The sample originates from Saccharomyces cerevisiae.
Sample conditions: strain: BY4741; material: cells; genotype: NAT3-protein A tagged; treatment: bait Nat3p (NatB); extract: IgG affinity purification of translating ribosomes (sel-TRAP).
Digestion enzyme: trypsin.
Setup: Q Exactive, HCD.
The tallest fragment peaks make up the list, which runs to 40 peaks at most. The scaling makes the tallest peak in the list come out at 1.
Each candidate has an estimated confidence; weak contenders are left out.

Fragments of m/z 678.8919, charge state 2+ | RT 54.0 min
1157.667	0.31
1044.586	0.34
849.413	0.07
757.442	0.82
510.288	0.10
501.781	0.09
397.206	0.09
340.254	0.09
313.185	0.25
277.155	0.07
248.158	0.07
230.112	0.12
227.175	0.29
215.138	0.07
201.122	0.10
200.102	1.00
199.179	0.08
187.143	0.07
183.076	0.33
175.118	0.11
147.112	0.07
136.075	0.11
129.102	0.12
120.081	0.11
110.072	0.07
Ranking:
- AQLSSIPGELLTK - very likely, 90%
Mods: none | Calculated monoisotopic mass: 1355.7660 Da | Error: +2.4 ppm | Matched intensity: 83% | Bond coverage: 5 of 12 | Order not fixed by the main ion series: A1-Q2, S4-I6, P7-L11
Peaks accounted for: 147.112 is y1; 248.158 is y2; 757.442 is y7; 1044.586 is y10; 1157.667 is y11; 200.102 is b2; 313.185 is b3; 129.102 is y1-H2O; 183.076 is b2-NH3; 187.143 is internal-LT-CO; 199.179 is internal-LL-CO; 201.122 is internal-LS; 215.138 is internal-LT; 227.175 is internal-LL; 397.206 is internal-IPGE; 510.288 is internal-PGELL